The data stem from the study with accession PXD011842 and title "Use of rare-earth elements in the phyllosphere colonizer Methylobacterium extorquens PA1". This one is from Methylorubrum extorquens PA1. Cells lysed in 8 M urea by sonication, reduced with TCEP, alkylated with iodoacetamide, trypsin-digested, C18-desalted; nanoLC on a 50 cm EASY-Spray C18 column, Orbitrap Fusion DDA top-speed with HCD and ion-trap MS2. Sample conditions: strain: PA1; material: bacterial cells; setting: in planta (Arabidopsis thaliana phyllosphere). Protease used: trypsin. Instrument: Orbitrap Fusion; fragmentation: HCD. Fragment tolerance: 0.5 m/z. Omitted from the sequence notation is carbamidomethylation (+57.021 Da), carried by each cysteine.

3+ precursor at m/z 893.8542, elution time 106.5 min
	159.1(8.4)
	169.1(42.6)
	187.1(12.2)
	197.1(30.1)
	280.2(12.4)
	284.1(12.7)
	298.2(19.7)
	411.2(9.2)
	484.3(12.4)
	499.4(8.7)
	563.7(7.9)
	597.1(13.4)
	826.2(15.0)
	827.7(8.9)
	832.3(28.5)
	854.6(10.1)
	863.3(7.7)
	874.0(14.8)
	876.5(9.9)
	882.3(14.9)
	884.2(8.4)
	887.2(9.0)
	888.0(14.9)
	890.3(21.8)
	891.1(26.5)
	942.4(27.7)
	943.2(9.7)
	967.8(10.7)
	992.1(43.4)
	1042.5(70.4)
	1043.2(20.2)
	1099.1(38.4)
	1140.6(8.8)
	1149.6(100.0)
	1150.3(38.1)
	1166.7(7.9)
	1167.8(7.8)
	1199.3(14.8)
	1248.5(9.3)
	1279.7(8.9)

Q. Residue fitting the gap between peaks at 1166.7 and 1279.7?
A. Here the gap is 113.0, a match for leucine or isoleucine (L/I) with its residue mass of 113.1.

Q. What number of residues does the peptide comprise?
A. 25 residues.

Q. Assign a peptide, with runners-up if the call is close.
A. GEPVTLTVTEFLILQALAQRPGVVK
Reliability: 99%
Other candidates: none

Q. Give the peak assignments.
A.
y21^2 1149.6
y19^2 1042.5
y18^2 992.1
b2-H2O 169.1
y20^2 1099.1
y17^2 942.4
precursor-H2O^3 888.0
b6 597.1
b3 284.1
b5 484.3
b2 187.1
y9 967.8
y8 854.6
y12 1279.7
y5 499.4
a2 159.1
y11 1166.7

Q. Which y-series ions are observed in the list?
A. y5, y8, y9, y11, y12, y17, y18, y19, y20 and y21.

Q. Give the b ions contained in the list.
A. b2, b3, b5 and b6.

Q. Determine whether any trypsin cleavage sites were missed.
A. The peptide contains none.